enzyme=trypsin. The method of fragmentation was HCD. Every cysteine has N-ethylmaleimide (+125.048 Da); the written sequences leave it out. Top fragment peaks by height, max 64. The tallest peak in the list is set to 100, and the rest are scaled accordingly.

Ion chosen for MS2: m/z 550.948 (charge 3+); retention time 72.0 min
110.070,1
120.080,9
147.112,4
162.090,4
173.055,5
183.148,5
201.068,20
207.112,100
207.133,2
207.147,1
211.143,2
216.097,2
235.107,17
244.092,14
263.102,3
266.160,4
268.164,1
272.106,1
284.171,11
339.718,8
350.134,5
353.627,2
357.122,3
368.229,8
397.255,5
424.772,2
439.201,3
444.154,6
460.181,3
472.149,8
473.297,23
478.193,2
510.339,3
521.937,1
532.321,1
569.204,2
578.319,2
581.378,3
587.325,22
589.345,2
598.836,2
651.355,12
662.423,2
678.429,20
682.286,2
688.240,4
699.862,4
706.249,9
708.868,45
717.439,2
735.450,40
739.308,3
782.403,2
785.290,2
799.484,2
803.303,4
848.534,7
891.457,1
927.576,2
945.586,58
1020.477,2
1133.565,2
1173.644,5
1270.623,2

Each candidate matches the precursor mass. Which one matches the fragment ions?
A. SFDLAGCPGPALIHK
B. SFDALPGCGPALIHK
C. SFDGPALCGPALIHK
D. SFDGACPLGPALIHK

The peptide is SFDGACPLGPALIHK (D). Compare the matched b and y ions: 14 for A, 14 for B, 14 for C and 23 for D.

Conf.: very high
Peaks accounted for:
110.070	immonium H
120.080	immonium F
147.112	y(1)
173.055	internal DG
183.148	internal PL-CO
207.112	a(2)
211.143	internal PL
235.107	b(2)
244.092	internal DGA
263.102	internal FD
266.160	y(2)-H2O
268.164	internal PLG
284.171	y(2)
339.718	y(6)(2+)
350.134	b(3)
357.122	internal GAC
368.229	y(7)(2+)
397.255	y(3)
424.772	y(8)(2+)
439.201	internal CPL
460.181	b(5)-H2O
472.149	internal DGAC
473.297	y(9)(2+)
478.193	b(5)
510.339	y(4)
521.937	y(14)(3+)
532.321	internal PALIH
581.378	y(5)
587.325	y(10)(2+)
651.355	y(12)(2+)
678.429	y(6)
688.240	b(6)-H2O
699.862	y(13)-H2O(2+)
706.249	b(6)
708.868	y(13)(2+)
735.450	y(7)
782.403	y(14)(2+)
785.290	b(7)-H2O
803.303	b(7)
848.534	y(8)
945.586	y(9)
1173.644	y(10)